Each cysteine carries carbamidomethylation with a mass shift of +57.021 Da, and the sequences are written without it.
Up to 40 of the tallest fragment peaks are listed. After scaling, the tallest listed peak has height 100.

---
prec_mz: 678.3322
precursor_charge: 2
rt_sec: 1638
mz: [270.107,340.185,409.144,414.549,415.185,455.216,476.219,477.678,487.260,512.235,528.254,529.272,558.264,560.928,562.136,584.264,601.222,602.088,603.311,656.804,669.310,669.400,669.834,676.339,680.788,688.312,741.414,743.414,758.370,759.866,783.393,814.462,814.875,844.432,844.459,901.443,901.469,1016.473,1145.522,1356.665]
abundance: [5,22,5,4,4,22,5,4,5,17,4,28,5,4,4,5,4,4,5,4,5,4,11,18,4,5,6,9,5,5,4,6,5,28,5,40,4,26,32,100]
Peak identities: internal DGP at 270.107, b3 at 340.185, internal IEDG at 415.185, b4 at 455.216, b5 at 512.235, y4 at 529.272, y5 at 676.339, y7 at 844.432, y8 at 901.443, y9 at 1016.473, y10 at 1145.522
Top candidate: PIEDGPAFPQER, probability 99%
PTMs: none
Molecular formula: C60H90N16O20
Calculated monoisotopic mass: 1354.6517 Da
Error: -1.4 ppm
Backbone bonds with an ion: 6 of 11
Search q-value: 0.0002
Source protein: 3-mercaptopyruvate sulfurtransferase (CCNA_01492, A0A0H3C879)
Protein's organism: Caulobacter vibrioides

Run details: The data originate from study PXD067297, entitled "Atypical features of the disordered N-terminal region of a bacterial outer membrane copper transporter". Derived from Caulobacter vibrioides NA1000. The sample: strain: NA1000; medium: PYE. Proteolysis: trypsin. Mass spectrometer used: timsTOF Pro.